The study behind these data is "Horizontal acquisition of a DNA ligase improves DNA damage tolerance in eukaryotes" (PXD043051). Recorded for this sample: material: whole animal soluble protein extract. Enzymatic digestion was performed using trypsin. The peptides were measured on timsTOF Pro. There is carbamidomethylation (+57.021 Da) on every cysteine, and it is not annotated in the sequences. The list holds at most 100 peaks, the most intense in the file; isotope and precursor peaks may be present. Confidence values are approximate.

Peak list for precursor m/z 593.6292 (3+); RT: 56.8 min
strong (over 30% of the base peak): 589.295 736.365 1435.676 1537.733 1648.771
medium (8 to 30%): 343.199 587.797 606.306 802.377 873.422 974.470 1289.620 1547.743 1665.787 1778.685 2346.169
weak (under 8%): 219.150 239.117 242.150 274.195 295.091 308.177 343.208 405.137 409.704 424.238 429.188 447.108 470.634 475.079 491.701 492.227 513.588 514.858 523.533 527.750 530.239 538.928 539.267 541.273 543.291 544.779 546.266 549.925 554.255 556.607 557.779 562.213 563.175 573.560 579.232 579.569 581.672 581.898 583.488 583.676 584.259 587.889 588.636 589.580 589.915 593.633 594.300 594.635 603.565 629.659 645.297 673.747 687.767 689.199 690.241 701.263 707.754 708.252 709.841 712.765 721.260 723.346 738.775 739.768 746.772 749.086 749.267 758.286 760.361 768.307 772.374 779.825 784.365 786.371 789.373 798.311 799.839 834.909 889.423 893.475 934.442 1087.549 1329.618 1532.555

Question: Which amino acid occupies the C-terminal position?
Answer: R, that is, arginine.

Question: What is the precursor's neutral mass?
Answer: 1777.866 Da, found by subtracting 1.00728 from the m/z and multiplying the difference by 3.

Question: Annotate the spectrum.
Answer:
242.150,b2
343.199,b3
587.797,y10 2+
589.295,y5
593.633,precursor 3+
709.841,y12-H2O 2+
736.365,y6
760.361,y13-H2O 2+
873.422,y7
889.423,b8-NH3
974.470,y8
1087.549,y9
1289.620,y11
1537.733,y13
1648.771,y14-NH3
1665.787,y14

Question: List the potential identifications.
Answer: LQTFDSLTHFPSETR
Estimated confidence: 99%

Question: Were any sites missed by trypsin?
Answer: There are none.

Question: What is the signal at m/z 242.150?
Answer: The peak at m/z 242.150 belongs to b2, i.e. the first 2 residues (LQ), charge 1+.